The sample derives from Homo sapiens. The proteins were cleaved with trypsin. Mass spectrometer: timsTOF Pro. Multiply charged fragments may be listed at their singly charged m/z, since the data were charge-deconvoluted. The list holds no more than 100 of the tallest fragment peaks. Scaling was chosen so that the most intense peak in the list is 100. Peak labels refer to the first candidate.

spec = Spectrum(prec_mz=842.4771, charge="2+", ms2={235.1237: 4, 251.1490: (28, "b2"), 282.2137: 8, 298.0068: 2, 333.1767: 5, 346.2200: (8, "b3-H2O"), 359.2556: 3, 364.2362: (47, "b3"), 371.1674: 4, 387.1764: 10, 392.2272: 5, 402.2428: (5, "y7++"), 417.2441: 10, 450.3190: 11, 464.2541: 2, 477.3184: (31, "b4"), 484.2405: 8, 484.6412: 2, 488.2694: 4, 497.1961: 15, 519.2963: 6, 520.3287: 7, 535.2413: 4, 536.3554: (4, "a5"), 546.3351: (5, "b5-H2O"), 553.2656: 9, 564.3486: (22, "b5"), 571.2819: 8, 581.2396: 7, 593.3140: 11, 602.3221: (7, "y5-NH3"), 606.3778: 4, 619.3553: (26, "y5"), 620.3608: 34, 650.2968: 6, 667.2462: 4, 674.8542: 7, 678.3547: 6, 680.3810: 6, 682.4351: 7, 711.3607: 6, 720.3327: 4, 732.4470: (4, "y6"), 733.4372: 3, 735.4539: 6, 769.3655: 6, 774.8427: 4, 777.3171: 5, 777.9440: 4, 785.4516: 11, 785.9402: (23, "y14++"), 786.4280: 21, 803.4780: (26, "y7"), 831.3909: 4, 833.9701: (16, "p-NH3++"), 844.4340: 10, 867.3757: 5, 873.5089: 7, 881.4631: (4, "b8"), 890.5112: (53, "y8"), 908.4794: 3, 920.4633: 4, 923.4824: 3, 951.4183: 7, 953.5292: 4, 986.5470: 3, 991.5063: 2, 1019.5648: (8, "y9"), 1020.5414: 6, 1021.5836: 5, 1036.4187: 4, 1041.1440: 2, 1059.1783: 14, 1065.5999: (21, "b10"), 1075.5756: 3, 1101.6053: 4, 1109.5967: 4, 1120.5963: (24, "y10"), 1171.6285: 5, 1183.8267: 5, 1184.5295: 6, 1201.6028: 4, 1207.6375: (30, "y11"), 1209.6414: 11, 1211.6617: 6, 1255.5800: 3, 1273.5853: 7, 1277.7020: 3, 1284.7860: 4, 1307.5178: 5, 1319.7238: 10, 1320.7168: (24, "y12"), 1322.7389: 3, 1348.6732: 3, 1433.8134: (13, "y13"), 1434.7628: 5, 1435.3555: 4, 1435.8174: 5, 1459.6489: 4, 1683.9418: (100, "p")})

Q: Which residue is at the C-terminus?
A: The residue is arginine (R).

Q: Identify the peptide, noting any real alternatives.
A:
#1 IHLISTQ[+0.9840]SAIPYALR | near certain